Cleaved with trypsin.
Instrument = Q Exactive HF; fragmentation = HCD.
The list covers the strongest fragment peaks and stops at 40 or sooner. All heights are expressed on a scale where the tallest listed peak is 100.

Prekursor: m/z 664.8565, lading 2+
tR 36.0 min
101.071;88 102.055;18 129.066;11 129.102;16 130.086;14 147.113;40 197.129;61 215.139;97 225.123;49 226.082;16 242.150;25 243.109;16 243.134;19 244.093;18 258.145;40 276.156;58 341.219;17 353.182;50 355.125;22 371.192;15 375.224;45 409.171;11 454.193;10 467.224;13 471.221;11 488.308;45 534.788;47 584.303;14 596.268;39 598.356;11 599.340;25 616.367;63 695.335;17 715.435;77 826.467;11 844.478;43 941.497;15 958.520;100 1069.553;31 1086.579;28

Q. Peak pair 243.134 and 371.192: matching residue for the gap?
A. Observed difference: 128.058. Matching residue: glutamine (Q). Residue mass: 128.059.

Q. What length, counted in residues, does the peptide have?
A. Residue count: 11.

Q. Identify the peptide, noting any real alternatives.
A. ELQNEVQLVEK (99%)

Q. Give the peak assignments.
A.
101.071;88[imm. Q] 102.055;18[a1] 129.066;11[?] 129.102;16[y1-H2O] 130.086;14[y1-NH3] 147.113;40[y1] 197.129;61[?] 215.139;97[a2] 225.123;49[b2-H2O] 226.082;16[int(NE-H2O)] 242.150;25[int(LQ)] 243.109;16[int(QN)] 243.134;19[b2] 244.093;18[int(NE)] 258.145;40[y2-H2O] 276.156;58[y2] 341.219;17[int(VQL)] 353.182;50[b3-H2O] 355.125;22[?] 371.192;15[b3] 375.224;45[y3] 409.171;11[?] 454.193;10[?] 467.224;13[b4-H2O] 471.221;11[int(QNEV)] 488.308;45[y4] 534.788;47[y9-H2O++] 584.303;14[?] 596.268;39[b5-H2O] 598.356;11[y5-H2O] 599.340;25[y5-NH3] 616.367;63[y5] 695.335;17[b6-H2O] 715.435;77[y6] 826.467;11[y7-H2O] 844.478;43[y7] 941.497;15[y8-NH3] 958.520;100[y8] 1069.553;31[y9-NH3] 1086.579;28[y9]

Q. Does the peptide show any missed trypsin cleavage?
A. No site was missed.

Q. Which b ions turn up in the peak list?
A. b2 and b3.

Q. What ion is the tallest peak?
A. m/z 958.520 is y8: the last 8 residues (NEVQLVEK), charge 1+.

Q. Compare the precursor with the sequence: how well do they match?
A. We calculate m/z 664.8564, so the error is +0.1 ppm.